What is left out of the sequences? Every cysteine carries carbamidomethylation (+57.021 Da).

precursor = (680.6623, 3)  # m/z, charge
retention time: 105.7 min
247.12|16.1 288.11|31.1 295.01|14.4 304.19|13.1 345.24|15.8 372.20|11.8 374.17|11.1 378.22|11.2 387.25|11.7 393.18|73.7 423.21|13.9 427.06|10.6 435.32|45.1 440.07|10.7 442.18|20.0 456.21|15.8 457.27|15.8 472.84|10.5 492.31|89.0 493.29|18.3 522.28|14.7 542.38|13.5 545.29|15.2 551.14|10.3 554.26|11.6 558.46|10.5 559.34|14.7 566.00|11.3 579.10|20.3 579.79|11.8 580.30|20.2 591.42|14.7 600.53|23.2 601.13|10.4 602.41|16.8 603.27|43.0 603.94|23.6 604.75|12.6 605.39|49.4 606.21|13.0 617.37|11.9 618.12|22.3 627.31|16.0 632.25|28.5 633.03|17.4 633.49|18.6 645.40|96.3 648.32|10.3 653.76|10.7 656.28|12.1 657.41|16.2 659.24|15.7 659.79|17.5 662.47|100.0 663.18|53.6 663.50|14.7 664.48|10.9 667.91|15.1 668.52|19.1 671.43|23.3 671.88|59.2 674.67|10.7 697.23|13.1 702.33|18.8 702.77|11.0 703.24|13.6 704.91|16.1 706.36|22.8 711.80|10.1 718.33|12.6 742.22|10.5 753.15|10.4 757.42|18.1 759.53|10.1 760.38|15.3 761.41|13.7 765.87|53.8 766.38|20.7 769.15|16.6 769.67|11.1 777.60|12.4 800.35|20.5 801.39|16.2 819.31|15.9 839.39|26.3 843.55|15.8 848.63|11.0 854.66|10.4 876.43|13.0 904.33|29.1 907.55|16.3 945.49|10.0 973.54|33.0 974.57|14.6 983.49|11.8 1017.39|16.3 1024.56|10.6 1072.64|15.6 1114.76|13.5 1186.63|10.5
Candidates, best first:
- LGEGEFWGDSNAATIGFLR, probability 0.99
Modifications: none | Chemical formula: C92H134N24O29 | Monoisotopic mass: 2038.9749 Da | Matched intensity: 20% | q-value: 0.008 | Taxon: Prymnesium parvum | Observed mass: 2038.965 Da | Order not fixed by the main ion series: L1-W7, D9-N11, L18-R19
Ion assignments:
  288.11 y2
  435.32 y3
  492.31 y4
  493.29 y4 iso1
  605.39 y5
  606.21 y5 iso1
  632.25 b12^2+
  667.91 b13^2+
  706.36 y6
  718.33 b14^2+
  765.87 b15-H2O^2+
  819.31 b7
  848.63 y8
  876.43 b8

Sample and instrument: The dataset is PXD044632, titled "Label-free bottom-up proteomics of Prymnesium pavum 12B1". This sample is of Prymnesium parvum origin. Sample conditions: strain: 12B1; material: lyophilized cell pellet; extract: tryptic peptides (urea/SDS lysate). Cleaved with trypsin. Spectra were recorded on Orbitrap Fusion using CID fragmentation. Fragment tolerance: 0.5 m/z.